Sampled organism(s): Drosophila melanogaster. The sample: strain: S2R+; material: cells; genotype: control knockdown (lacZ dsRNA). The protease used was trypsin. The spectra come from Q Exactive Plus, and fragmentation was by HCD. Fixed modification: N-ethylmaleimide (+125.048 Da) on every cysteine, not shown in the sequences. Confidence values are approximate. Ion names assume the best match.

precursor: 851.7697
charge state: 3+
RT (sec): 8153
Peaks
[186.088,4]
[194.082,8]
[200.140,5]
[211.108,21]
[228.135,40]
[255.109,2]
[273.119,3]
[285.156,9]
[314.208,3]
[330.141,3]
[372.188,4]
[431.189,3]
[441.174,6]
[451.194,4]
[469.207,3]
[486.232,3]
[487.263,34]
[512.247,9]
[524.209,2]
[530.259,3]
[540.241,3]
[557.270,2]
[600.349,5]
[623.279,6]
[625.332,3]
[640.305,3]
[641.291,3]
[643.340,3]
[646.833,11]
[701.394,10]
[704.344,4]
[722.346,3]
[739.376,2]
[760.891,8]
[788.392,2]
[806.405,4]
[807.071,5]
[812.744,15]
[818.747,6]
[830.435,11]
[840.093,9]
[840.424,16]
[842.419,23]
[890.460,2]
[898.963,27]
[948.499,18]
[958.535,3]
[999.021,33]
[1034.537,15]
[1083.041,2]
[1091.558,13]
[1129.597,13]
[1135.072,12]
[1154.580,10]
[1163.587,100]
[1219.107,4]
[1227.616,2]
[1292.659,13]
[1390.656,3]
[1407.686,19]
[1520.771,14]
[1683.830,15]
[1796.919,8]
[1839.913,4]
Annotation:
487.263: y4
600.349: y5
701.394: y6
830.435: y7
958.535: y8
1129.597: y10
1292.659: y11
646.833: y11²⁺
1407.686: y12
704.344: y12²⁺
1520.771: y13
760.891: y13²⁺
1683.830: y14
842.419: y14²⁺
1796.919: y15
898.963: y15²⁺
948.499: y16²⁺
999.021: y17²⁺
1034.537: y18²⁺
1091.558: y19²⁺
1135.072: y20²⁺
1163.587: y21²⁺
1227.616: y22²⁺
818.747: y22³⁺
228.135: b2
285.156: b3
372.188: b4
486.232: b5
557.270: b6
1390.656: y12-NH3
1083.041: y19-NH3²⁺
1154.580: y21-H2O²⁺
1219.107: y22-NH3²⁺
211.108: b2-NH3
469.207: b5-NH3
540.241: b6-NH3
640.305: b7-H2O
641.291: b7-NH3
739.376: b8-H2O
200.140: a2
186.088: int. QG
255.109: int. QGS-H2O
273.119: int. QGS
314.208: int. TVL
330.141: int. GSNA
Peptide: VQGSNATVLYIDYGNKETLPTNR, probability 0.99
Chemical formula: C111H177N31O38; Mass error: +0.1 ppm; Explained intensity: 84%; Bond coverage: 18 of 22; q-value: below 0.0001; Source protein: Staphylococcal nuclease domain-containing protein 1 (Tudor-SN, Q9W0S7); Location: 774-796; Protein's organism: Drosophila melanogaster; Measured neutral mass: 2552.287 Da